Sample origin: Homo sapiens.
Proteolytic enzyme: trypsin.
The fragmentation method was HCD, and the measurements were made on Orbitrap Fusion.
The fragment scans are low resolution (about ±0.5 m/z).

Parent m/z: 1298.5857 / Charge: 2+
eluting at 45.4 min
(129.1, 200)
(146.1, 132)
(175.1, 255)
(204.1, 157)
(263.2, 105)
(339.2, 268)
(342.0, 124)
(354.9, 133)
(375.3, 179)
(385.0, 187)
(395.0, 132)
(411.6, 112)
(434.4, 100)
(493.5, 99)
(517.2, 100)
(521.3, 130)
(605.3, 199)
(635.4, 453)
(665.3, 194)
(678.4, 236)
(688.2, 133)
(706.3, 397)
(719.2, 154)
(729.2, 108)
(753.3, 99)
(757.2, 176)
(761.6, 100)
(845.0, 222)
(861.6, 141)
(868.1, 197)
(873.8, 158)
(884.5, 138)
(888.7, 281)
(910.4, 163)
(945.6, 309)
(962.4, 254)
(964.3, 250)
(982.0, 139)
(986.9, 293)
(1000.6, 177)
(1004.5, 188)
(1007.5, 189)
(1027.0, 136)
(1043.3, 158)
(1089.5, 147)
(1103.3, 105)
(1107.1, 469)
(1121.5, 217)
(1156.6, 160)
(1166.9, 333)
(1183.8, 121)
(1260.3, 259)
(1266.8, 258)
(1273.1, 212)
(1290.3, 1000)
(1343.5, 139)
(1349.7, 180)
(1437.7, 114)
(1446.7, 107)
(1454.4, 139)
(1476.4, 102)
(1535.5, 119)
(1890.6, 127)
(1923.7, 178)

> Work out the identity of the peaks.
y1 = 175.1 | y3 = 375.3 | y5 = 517.2 | y16(2+) = 945.6 | y19(2+) = 1107.1 | b4 = 521.3 | b5 = 635.4 | b6 = 706.3 | b8 = 1007.5 | b9 = 1121.5 | b11 = 1349.7 | b12 = 1535.5 | a6 = 678.4

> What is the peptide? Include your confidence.
VFHHNAWDNVEWSEEQAAAAER, 99%

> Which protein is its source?
tRNA N(3)-cytidine methyltransferase METTL2A (METTL2A, Q96IZ6), residues 31 to 52; the same sequence is also encoded elsewhere (other genes: 1).

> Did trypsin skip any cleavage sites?
No missed cleavages.

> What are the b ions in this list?
b4, b5, b6, b8, b9, b11 and b12.